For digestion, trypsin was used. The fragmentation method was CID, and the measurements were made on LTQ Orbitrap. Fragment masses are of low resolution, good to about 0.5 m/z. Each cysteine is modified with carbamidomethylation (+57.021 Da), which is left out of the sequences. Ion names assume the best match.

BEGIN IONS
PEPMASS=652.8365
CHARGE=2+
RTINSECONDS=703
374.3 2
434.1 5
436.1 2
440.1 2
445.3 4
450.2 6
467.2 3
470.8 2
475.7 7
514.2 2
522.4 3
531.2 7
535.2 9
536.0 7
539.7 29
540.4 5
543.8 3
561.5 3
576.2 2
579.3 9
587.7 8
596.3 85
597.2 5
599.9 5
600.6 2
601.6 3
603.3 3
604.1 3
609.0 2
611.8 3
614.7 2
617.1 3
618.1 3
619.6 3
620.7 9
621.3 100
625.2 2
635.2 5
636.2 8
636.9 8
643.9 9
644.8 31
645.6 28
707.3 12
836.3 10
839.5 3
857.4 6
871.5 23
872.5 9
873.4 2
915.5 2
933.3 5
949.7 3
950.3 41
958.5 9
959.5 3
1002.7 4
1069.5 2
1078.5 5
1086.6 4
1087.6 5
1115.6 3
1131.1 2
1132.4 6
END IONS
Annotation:
374.3 y3
434.1 b4
445.3 y4
514.2 b5-NH3
531.2 b5
540.4 y5-H2O
643.9 precursor-H2O 2+
644.8 precursor-NH3 2+
871.5 y8
872.5 y8 isotope
958.5 y9
959.5 y9 isotope
1069.5 y10-NH3
1086.6 y10
Suggested sequence: AM[Oxidation]QSPESIAAKR - near certain
Modified residues: oxidation on M2; Chemical formula: C53H93N17O19S; Cleavages seen: 6 of 11; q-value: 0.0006; Order taken from the database: A1-M2, E6-I8, A10-R12